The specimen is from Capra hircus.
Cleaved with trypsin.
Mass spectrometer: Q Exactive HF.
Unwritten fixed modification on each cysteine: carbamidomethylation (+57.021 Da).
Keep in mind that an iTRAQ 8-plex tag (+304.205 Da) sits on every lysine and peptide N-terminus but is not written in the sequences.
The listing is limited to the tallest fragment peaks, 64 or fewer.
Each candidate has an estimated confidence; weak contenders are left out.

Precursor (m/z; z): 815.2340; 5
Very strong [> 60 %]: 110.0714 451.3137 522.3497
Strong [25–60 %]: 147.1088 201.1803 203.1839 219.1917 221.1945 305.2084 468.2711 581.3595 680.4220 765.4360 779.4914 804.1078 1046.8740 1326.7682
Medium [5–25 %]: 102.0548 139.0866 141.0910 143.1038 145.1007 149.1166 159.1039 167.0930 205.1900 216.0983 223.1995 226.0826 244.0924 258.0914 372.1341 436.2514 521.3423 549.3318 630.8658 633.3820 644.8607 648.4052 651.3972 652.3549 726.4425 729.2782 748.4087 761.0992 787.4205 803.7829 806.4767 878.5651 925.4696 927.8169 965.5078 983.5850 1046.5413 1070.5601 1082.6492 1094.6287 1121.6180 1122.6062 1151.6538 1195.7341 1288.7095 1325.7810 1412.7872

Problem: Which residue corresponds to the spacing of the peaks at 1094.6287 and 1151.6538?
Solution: The gap amounts to 57.0251; the matching residue is glycine (G) at residue mass 57.0215.

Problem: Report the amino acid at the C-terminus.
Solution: Lysine, K.

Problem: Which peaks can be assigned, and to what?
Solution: [(102.0548, "E immonium"), (110.0714, "H immonium"), (216.0983, "int NE-CO"), (226.0826, "int NE-H2O"), (244.0924, "int NE"), (258.0914, "int PC"), (305.2084, "cleaved tag"), (372.1341, "int PCGG"), (451.3137, "y1"), (468.2711, "b1"), (522.3497, "y2"), (581.3595, "b2"), (633.3820, "y3-H2O"), (644.8607, "b9 2+"), (651.3972, "y3"), (680.4220, "b3"), (748.4087, "y4-NH3"), (765.4360, "y4"), (779.4914, "b4"), (803.7829, "b16 3+"), (878.5651, "b5"), (1046.5413, "b23 3+"), (1046.8740, "b23 3+ M+1"), (1094.6287, "b7"), (1151.6538, "b8"), (1288.7095, "b9")]

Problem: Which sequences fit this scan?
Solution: YLVVVTDGHPLEGYKEPCGGLEDAVNEAK [high, 99%]

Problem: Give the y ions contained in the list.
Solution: y1, y2, y3 and y4.

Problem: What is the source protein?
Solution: Collagen type VI alpha 2 chain (COL6A2, A0A8C2P5N3), residues 152 to 180; it is shared, with other genes numbering 2.